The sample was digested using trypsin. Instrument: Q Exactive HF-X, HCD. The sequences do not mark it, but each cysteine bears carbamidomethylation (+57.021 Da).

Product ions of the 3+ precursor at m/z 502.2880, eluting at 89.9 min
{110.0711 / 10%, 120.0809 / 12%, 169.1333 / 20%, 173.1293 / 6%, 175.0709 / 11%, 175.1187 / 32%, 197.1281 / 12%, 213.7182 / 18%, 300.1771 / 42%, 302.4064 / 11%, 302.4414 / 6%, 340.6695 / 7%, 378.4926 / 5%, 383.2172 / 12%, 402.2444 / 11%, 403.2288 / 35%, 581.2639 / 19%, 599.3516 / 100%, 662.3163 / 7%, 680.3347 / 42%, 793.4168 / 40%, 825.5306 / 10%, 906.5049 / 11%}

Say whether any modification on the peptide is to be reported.
Nope.

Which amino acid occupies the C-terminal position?
Arginine, written R.

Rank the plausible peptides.
DSLQHVLLPVLDR
Probability correct: 99%

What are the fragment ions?
y1: 175.1187
y3: 403.2288
y5: 599.3516
y5++: 300.1771
y7: 825.5306
b5: 581.2639
b6: 680.3347
b6++: 340.6695
b7: 793.4168
b8: 906.5049
b6-H2O: 662.3163
a2: 175.0709
internal PV-CO: 169.1333
internal PV: 197.1281
imm H: 110.0711

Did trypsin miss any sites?
Zero missed sites.

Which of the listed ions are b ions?
b5, b6, b7 and b8.